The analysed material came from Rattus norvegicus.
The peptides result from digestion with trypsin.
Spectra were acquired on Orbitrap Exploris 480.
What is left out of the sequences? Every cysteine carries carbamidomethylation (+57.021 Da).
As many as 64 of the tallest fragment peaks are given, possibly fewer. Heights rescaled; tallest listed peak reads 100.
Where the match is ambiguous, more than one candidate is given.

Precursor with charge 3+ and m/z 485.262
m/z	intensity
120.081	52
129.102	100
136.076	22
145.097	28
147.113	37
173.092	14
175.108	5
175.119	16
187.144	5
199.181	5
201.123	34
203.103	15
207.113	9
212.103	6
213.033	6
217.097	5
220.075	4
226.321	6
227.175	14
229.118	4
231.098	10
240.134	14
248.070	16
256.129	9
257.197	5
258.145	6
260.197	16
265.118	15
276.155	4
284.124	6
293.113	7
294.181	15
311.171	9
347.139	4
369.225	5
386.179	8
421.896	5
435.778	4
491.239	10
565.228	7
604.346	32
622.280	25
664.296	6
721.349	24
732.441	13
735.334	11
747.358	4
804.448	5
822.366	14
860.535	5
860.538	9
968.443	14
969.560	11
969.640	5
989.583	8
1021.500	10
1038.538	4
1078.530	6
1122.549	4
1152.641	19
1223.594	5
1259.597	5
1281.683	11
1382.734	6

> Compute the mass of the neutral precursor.
Take the m/z, subtract 1.00728, multiply what remains by 3, and you get 1452.764 Da.

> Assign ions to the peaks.
147.11  y1
294.18  y2
604.35  y5
732.44  y6
860.54  y7
989.58  y8
1152.64  y9
1281.68  y10
1382.73  y11
173.09  b2
129.10  y1-H2O
284.12  b3-H2O
145.10  a2
311.17  internal PNV
120.08  imm. F
136.08  imm. Y

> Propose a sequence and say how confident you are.
1. ATEYEKKPNVFK (0.99)
Likely also present: SCVMMQGR, 2+, precursor 484.71. Ions: y1 175.12, b2 248.07, b3 347.14, y4 491.24, y5 622.28, y6 721.35